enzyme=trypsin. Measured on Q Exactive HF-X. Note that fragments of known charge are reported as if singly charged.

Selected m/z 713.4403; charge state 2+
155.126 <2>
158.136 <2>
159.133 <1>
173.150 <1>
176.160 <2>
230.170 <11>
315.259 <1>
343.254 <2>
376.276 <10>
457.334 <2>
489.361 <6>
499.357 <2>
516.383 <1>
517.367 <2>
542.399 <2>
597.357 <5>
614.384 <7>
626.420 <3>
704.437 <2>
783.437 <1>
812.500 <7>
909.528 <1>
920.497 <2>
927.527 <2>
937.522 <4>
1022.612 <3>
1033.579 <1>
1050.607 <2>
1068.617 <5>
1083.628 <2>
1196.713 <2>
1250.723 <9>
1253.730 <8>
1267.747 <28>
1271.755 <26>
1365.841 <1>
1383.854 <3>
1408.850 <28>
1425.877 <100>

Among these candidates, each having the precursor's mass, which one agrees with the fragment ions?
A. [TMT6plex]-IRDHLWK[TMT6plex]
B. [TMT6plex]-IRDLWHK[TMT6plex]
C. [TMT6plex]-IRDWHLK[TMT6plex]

Option C, [TMT6plex]-IRDWHLK[TMT6plex]. A count of matched b and y ions gives 8 for A, 8 for B and 11 for C.

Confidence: 99%
Peak labels:
- whole tag, 230.170
- a1, 315.259
- b1, 343.254
- y1, 376.276
- y2, 489.361
- b2, 499.357
- b3-17, 597.357
- b3, 614.384
- y3, 626.420
- parent-18^2+, 704.437
- b4-17, 783.437
- y4, 812.500
- a5, 909.528
- b5-17, 920.497
- y5, 927.527
- b5, 937.522
- a6, 1022.612
- b6-17, 1033.579
- b6, 1050.607
- y6, 1083.628
- parent, 1425.877